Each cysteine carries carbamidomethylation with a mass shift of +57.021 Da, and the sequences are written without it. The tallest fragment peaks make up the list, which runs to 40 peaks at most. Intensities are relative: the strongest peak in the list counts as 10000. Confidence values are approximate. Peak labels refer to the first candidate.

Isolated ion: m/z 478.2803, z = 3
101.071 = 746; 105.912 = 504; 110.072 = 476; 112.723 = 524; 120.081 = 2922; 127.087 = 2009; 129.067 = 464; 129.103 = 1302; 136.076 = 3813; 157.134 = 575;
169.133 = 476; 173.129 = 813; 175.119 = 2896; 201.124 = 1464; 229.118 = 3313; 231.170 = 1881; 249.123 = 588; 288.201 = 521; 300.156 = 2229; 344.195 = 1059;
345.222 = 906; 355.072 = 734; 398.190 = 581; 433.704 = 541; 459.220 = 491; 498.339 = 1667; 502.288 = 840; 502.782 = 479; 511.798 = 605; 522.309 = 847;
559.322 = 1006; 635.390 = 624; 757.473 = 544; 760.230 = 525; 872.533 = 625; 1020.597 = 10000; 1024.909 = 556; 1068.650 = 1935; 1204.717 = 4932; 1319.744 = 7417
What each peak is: 175.119 = y_1, 201.124 = a_2, 229.118 = b_2, 288.201 = y_2, 300.156 = b_3, 498.339 = y_4, 502.288 = y_9-NH3(2+), 1020.597 = y_9, 1204.717 = y_11, 1319.744 = y_12
Best match: LDALPGRPDLPLR (firm)
Mods: none; Formula: C64H109N19O18; Monoisotopic mass: 1431.8198 Da; Precursor mass error: -0.5 ppm; Cleavages seen: 7 of 12; Source protein: Pyochelin synthetase PchF (pchF, Q9HWG4); Location: 261-273; Protein's organism: Pseudomonas aeruginosa; Observed mass: 1431.819 Da

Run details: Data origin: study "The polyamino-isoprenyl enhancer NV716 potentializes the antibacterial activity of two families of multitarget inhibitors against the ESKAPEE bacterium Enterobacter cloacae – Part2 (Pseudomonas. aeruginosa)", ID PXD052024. Taxonomy: Pseudomonas aeruginosa BWHPSA046. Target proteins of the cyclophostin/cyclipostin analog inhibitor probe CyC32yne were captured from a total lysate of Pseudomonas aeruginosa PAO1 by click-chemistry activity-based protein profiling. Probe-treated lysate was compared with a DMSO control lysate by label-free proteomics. Sample conditions: strain: PAO1; material: total cell lysate; extract: streptavidin enrichment of desthiobiotin-clicked proteins. For digestion, trypsin was used. MS/MS acquired on Q Exactive Plus. Charge deconvolution was applied to those fragments whose charge was readable.